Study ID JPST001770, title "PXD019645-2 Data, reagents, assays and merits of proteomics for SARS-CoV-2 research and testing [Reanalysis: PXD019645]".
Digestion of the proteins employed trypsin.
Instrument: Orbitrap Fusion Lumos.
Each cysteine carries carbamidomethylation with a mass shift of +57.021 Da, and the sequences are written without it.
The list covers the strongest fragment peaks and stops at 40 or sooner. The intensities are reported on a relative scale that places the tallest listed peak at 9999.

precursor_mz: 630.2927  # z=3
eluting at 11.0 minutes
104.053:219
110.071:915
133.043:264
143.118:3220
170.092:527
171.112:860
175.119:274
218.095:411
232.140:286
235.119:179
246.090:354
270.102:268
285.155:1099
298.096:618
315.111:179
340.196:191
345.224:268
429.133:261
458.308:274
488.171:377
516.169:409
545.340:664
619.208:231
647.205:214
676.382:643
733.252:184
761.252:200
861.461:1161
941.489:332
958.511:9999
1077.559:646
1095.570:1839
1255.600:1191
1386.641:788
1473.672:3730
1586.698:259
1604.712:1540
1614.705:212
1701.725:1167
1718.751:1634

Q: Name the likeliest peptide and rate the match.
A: GLNMSMCHPGQMSLLGR [secure]

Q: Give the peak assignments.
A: 104.05 imm(M); 110.07 imm(H); 133.04 imm(C(cam)); 143.12 a2; 171.11 b2; 175.12 y1; 218.10 internal NM-CO; 232.14 y2; 235.12 internal HP; 246.09 internal NM; 270.10 internal CH-CO; 285.16 b3; 298.10 internal CH; 345.22 y3; 458.31 y4; 516.17 internal SMCH; 545.34 y5; 676.38 y6; 861.46 y8; 941.49 y9-NH3; 958.51 y9; 1077.56 y10-H2O; 1095.57 y10; 1255.60 y11; 1386.64 y12; 1473.67 y13; 1586.70 y14-H2O; 1604.71 y14; 1701.73 y15-NH3; 1718.75 y15

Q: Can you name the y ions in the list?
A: y1, y2, y3, y4, y5, y6, y8, y9, y10, y11, y12, y13, y14 and y15.